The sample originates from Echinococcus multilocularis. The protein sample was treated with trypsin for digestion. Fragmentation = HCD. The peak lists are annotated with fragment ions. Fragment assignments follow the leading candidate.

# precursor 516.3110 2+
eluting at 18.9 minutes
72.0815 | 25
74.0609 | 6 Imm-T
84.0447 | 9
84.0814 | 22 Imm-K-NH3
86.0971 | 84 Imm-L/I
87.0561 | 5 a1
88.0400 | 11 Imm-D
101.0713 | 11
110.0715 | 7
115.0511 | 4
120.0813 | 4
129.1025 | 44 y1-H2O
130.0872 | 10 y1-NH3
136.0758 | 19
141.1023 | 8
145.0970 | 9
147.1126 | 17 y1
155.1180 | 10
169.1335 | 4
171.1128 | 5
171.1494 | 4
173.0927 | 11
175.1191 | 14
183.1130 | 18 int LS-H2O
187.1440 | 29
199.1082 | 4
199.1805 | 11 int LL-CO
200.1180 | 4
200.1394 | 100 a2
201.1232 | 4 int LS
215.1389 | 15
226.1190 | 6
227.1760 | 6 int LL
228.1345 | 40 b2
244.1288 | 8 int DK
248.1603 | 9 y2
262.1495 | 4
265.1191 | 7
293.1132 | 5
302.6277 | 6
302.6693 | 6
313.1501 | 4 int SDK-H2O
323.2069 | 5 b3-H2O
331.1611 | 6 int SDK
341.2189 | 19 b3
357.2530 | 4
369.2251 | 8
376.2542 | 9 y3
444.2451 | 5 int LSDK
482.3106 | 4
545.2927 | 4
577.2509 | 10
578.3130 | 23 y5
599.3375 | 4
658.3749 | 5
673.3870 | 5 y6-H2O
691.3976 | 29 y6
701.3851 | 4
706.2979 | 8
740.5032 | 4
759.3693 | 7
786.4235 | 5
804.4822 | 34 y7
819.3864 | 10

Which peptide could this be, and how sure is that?
NLLLSDKTK
Est. probability: 99%

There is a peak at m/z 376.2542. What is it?
mz=376.2542; ion=y3; description=the last 3 residues (KTK), charge 1+

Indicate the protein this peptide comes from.
Succinate--CoA ligase [ADP/GDP-forming] subunit alpha, mitochondrial (EmuJ_001199000, A0A068XYV5), residues 28 to 36.